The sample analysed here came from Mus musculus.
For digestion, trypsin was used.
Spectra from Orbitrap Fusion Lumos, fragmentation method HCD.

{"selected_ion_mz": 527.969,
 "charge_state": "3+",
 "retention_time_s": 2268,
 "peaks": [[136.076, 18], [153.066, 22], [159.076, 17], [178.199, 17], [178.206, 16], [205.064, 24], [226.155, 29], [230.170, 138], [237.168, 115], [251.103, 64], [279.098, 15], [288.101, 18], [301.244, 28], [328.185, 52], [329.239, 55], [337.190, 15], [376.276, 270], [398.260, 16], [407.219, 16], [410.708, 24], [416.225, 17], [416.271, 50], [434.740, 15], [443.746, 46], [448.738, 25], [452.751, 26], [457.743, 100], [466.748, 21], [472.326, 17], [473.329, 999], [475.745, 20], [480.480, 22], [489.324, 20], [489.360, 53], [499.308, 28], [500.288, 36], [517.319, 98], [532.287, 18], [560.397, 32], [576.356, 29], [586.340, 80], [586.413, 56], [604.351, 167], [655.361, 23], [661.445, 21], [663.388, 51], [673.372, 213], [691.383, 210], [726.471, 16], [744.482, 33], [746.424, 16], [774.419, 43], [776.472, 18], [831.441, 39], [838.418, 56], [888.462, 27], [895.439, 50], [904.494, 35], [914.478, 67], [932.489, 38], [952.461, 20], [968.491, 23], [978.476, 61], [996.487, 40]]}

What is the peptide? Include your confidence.
(+229.16)-VSTSSM(+15.99)GTLPK(+229.16) - near certain

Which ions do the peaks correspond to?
{"473.329": "y2", "376.276": "y1", "673.372": "b5-H2O", "691.383": "b5", "604.351": "b4", "230.170": "cleaved tag", "237.168": "y2^2", "517.319": "b3", "586.340": "b4-H2O", "978.476": "b8-H2O", "586.413": "y3", "838.418": "b6", "329.239": "b1", "663.388": "a5", "895.439": "b7", "416.271": "b2", "774.419": "b6-CH4SO", "996.487": "b8", "831.441": "b7-CH4SO", "932.489": "b8-CH4SO", "744.482": "y5", "576.356": "a4", "499.308": "b3-H2O", "301.244": "a1", "205.064": "M(+15.99)G internal", "968.491": "a8", "489.324": "a3", "159.076": "GT internal", "726.471": "y5-H2O", "398.260": "b2-H2O"}

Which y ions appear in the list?
y1, y2, y3 and y5.